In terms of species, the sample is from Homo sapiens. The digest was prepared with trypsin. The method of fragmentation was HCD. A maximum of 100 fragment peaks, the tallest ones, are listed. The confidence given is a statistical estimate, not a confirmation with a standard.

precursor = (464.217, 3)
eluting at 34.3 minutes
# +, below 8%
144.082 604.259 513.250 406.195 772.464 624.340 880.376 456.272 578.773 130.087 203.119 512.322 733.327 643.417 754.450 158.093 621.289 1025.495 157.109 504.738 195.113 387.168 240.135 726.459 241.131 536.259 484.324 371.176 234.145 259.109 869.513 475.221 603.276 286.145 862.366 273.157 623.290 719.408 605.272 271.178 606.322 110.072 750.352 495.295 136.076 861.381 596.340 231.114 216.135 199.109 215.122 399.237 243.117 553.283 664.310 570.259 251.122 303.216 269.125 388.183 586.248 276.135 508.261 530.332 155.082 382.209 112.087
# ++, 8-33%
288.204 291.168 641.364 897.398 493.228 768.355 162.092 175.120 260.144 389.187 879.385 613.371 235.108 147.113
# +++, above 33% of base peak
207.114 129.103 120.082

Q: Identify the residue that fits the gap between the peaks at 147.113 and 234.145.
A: Spacing 87.032 -> serine (S), residue mass 87.032.

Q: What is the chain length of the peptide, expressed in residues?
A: The peptide is 12 residues long.

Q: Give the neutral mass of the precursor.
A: Evaluating 3 × (m/z − 1.00728) gives 1389.629 Da.

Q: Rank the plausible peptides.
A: SFMKEFQSDGSK, high

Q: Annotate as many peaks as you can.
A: 120.082 (imm F) | 129.103 (y1-H2O) | 130.087 (y1-NH3) | 147.113 (y1) | 207.114 (a2) | 216.135 (y2-H2O) | 234.145 (y2) | 235.108 (b2) | 260.144 (int. MK) | 273.157 (y3-H2O) | 276.135 (int. FQ) | 291.168 (y3) | 371.176 (int. MKE-H2O) | 388.183 (y4-H2O) | 389.187 (int. MKE) | 406.195 (y4) | 475.221 (y5-H2O) | 493.228 (y5) | 504.738 (y9-NH3^2+) | 513.250 (y9^2+) | 536.259 (int. FMKE) | 570.259 (y10-NH3^2+) | 578.773 (y10^2+) | 603.276 (y6-H2O) | 604.259 (y6-NH3) | 605.272 (b5-H2O) | 621.289 (y6) | 623.290 (b5) | 768.355 (y7) | 879.385 (y8-H2O) | 880.376 (y8-NH3) | 897.398 (y8) | 1025.495 (y9)

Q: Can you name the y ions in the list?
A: y1, y2, y3, y4, y5, y6, y7, y8, y9 and y10.

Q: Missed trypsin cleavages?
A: 1 skipped, after K4.

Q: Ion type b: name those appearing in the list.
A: b2 and b5.